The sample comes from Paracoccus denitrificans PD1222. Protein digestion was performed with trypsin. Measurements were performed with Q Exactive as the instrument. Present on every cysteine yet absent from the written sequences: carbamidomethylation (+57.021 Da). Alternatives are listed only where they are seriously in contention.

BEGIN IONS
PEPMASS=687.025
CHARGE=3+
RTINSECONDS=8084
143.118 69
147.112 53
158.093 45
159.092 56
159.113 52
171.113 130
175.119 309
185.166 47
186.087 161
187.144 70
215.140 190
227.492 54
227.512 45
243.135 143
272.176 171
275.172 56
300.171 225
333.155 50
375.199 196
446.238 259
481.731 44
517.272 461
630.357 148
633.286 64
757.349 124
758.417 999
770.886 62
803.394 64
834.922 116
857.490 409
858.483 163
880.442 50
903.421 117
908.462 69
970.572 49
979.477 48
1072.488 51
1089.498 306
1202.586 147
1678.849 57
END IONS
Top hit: IWVNDEFGQLVAGLAAAER
Reliability: confident, 99%
Modifications: none; Share of listed intensity explained: 74%; Bond coverage: 10 of 18; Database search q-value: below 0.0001; Protein match: Ribosomal RNA small subunit methyltransferase H (rsmH, A1AZK1); Taxon: Paracoccus denitrificans; Observed mass: 2058.053 Da; Order not shown by the fragments: I1-W2, V3-E6, F7-Q9, A12-G13, A17-E18
Assignments: {"175.119": "y(1)", "375.199": "y(3)", "446.238": "y(4)", "517.272": "y(5)", "630.357": "y(6)", "758.417": "y(8)", "857.490": "y(9)", "970.572": "y(10)", "880.442": "y(17)++", "300.171": "b(2)", "757.349": "b(6)", "1089.498": "b(9)", "1202.586": "b(10)", "158.093": "y(1)-NH3", "1072.488": "b(9)-NH3", "272.176": "a(2)", "143.118": "VA-CO internal", "171.113": "VA internal", "186.087": "GQ internal", "333.155": "FGQ internal", "159.092": "imm(W)"}